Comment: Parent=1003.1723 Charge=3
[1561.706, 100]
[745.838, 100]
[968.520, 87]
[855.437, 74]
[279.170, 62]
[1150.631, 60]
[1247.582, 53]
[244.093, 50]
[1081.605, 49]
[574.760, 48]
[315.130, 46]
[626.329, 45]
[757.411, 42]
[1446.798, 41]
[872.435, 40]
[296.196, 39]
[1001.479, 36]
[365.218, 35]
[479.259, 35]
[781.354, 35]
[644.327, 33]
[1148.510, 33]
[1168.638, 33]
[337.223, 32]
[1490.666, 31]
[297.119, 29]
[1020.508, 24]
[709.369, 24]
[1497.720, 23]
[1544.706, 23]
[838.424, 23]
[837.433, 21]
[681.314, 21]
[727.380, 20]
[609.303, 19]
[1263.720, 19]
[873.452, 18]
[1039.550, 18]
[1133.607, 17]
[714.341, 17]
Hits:
1) LASDKELDEM(+15.99)VNEAPGPINFTQLLSLF (0.90)
Modifications: oxidation on M10; Elemental formula: C134H211N31O45S; Mass error: +1.8 ppm; Share of listed intensity explained: 59%; Backbone bonds with an ion: 10 of 26; From protein: Myosin regulatory light chain (A0A9E7YWL6); Measured neutral mass: 3006.495 Da; Termini: one end was not made by the enzyme; Order taken from the database: L1-E6, P15-S25, L26-F27
Fragment annotation:
[1561.706, 100] <b14>
[745.838, 100] <b13^2>
[968.520, 87] <unknown>
[855.437, 74] <unknown>
[279.170, 62] <y2>
[1150.631, 60] <unknown>
[1247.582, 53] <b11>
[244.093, 50] <internal NE>
[1081.605, 49] <unknown>
[574.760, 48] <b10^2>
[315.130, 46] <internal NEA>
[626.329, 45] <internal PGPINF>
[757.411, 42] <b7>
[1446.798, 41] <y13>
[872.435, 40] <b8>
[296.196, 39] <unknown>
[1001.479, 36] <b9>
[365.218, 35] <internal PGPI>
[479.259, 35] <internal PGPIN>
[781.354, 35] <b14^2>
[644.327, 33] <b6>
[1148.510, 33] <b10>
[1168.638, 33] <unknown>
[337.223, 32] <unknown>
[1490.666, 31] <b13>
[297.119, 29] <internal NEA-18>
[1020.508, 24] <unknown>
[709.369, 24] <unknown>
[1497.720, 23] <unknown>
[1544.706, 23] <unknown>
[838.424, 23] <unknown>
[837.433, 21] <unknown>
[681.314, 21] <b12^2>
[727.380, 20] <unknown>
[609.303, 19] <unknown>
[1263.720, 19] <unknown>
[873.452, 18] <unknown>
[1039.550, 18] <unknown>
[1133.607, 17] <unknown>
[714.341, 17] <unknown>

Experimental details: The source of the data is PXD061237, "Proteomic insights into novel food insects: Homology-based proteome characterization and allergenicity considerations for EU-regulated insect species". The proteins were cleaved with trypsin. Recorded on Q Exactive HF.